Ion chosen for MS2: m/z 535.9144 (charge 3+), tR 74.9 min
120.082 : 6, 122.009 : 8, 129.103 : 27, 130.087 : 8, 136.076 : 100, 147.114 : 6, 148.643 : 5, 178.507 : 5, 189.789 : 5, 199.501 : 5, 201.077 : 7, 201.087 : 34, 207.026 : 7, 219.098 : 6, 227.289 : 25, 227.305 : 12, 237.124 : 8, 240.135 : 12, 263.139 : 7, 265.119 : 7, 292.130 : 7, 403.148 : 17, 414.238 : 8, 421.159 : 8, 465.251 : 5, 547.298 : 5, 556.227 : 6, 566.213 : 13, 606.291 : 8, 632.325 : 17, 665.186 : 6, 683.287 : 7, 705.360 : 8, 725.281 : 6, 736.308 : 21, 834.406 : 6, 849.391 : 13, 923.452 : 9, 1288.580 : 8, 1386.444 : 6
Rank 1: C[+45.9877]GLTYVYQKEGVEA (confidence 90%)
Mods: methylthio (MMTS) blocking on C1
Calculated monoisotopic mass: 1604.7215 Da
Species: Arabidopsis thaliana
Neutral mass: 1604.721 Da
Marked peaks: y2+ at 219.10; y6+ at 632.33; y8+ at 923.45; b2+ at 207.03; b4+ at 421.16; b6+ at 683.29; b11+ at 1288.58; y2-H2O+ at 201.09; b4-H2O+ at 403.15; b5-H2O+ at 566.21; a1+ at 122.01; int. TY-CO at 237.12; int. YV at 263.14; int. TY at 265.12; int. YQ at 292.13; int. KEGV at 414.24; Imm-Y at 136.08

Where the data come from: The sample originates from Arabidopsis thaliana. Seedlings in ½ MS or nitrogen-free ½ MS overnight, 50 µM biotin 1 h; streptavidin pull-down, on-bead trypsin digestion; nanoLC C18 120 min gradient, Orbitrap Exploris 480 DDA with FAIMS (CV −45/−60/−75 V). Conditions of this sample: strain: Col-0; material: seedlings, 7-day-old; extract: streptavidin pull-down of biotinylated proteins, on-bead trypsin digest. Enzymatic digestion was performed using trypsin. Acquisition: HCD on Orbitrap Exploris 480.